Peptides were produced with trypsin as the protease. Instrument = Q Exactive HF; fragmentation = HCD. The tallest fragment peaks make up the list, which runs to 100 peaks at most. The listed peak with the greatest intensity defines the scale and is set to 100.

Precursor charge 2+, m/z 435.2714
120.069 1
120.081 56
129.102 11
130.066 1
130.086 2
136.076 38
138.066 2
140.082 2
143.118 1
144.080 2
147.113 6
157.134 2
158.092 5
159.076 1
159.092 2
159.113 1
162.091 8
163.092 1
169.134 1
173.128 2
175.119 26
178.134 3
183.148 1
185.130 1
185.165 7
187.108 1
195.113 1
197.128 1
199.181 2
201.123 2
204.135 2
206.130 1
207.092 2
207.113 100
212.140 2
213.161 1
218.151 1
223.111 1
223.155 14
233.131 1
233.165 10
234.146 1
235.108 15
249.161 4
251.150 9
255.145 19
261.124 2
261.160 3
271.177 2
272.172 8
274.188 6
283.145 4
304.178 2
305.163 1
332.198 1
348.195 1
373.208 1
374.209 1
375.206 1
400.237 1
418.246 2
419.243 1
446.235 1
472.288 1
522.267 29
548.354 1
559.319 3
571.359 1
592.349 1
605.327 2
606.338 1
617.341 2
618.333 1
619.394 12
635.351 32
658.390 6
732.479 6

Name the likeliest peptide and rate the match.
HLAIFIR [high, 95%]

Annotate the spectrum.
immonium F 120.081
y1-NH3 158.092
y1 175.119
a2 223.155
b2 251.150
y2-NH3 271.177
b3-H2O 304.178
AIF internal 332.198
y3-NH3 418.246
y4 548.354
y5 619.394
y6 732.479

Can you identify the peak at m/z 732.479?
The ion y6 gives the peak at m/z 732.479; it corresponds to the last 6 residues (LAIFIR), charge 1+.